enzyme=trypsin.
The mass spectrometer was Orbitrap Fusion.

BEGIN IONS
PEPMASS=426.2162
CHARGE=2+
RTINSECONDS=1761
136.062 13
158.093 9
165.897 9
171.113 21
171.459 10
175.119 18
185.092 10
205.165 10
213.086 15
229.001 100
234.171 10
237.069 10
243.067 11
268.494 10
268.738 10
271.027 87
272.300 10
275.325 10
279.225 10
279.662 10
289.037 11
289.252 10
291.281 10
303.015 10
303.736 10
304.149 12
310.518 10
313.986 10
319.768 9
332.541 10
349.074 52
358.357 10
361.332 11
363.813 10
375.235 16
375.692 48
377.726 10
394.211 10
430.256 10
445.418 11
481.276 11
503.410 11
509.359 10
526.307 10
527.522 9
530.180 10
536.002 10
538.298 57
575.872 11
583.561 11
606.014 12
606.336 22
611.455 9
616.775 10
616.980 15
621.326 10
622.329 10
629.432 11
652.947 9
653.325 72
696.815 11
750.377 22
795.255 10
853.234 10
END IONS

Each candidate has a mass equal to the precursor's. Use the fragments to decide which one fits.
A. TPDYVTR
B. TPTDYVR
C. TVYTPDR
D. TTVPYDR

Result: A, TPDYVTR. Ion types: b and y; matched: 6 for A, 4 for B, 3 for C and 3 for D.

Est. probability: 0.99
Interpreted peaks: {"175.119": "y1", "375.235": "y3", "538.298": "y4", "653.325": "y5", "750.377": "y6", "375.692": "y6++", "158.093": "y1-NH3", "171.113": "a2"}